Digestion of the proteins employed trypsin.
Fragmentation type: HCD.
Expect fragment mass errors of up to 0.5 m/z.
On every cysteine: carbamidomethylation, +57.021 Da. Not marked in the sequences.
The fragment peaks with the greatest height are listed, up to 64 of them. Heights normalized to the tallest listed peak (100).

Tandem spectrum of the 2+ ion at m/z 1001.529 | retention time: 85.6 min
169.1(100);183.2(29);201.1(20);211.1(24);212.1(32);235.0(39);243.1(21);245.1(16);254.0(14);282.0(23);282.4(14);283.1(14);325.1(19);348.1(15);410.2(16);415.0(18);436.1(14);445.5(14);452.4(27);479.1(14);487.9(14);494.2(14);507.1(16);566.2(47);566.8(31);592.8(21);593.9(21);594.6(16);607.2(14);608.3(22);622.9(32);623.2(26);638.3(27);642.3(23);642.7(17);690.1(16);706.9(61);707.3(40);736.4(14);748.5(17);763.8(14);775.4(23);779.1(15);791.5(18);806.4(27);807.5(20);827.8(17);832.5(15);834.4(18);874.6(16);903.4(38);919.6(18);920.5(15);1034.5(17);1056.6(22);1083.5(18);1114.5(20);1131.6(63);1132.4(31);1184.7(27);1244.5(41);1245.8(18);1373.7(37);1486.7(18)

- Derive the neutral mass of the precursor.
  The value is 2001.043 Da, the product of (m/z − 1.00728) and 2.

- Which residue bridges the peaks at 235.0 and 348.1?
  The spacing comes out at 113.1. That corresponds to leucine or isoleucine (L/I), residue mass 113.1.

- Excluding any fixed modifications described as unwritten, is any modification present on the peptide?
  No, there is none to report.

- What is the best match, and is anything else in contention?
    APLPNLEALHQVEIELSE (confidence 99%)

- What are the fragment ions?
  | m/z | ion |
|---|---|
| 169.1 | b2 |
| 235.0 | y2 |
| 282.0 | b3 |
| 348.1 | y3 |
| 592.8 | b11 2+ |
| 642.3 | b12 2+ |
| 706.9 | b13 2+ |
| 806.4 | b8 |
| 919.6 | b9 |
| 1056.6 | b10 |
| 1083.5 | y9 |
| 1184.7 | b11 |